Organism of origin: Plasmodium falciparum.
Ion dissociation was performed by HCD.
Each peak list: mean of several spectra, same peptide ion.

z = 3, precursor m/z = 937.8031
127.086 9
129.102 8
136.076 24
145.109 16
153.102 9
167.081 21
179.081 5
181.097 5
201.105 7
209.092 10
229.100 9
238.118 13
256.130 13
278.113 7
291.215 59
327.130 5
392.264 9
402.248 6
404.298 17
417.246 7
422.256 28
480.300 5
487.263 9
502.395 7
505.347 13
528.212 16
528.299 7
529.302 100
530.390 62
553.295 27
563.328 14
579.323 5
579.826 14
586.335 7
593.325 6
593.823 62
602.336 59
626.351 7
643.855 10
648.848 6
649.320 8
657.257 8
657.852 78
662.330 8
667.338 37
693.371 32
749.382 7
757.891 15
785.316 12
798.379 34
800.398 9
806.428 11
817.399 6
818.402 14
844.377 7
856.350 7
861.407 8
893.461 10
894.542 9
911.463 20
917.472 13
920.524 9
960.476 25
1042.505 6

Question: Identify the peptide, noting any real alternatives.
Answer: (+144.10)-IK(+144.10)PPSMDEQAEPSAMLMNMMK(+144.10) - confident

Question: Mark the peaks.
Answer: b7++ (529.302) | b9++ (657.852) | b8++ (593.823) | b2 (530.390) | y1 (291.215) | y4 (667.338) | y5 (798.379) | b10++ (693.371) | y2 (422.256) | y3 (553.295) | y6 (911.463) | internal-PPSMD (528.212) | whole tag (145.109) | b11++ (757.891) | internal-PSA-H2O (238.118) | internal-PSA (256.130) | y10++ (649.320) | internal-PPSMDE (657.257) | a2 (502.395) | y7 (1042.505) | b9-H2O++ (648.848)

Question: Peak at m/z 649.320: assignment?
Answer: Ion y10++ is the peak at m/z 649.320: the last 10 residues (PSAMLMNMMK), charge 2+.

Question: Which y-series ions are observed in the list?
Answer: y1, y2, y3, y4, y5, y6, y7 and y10.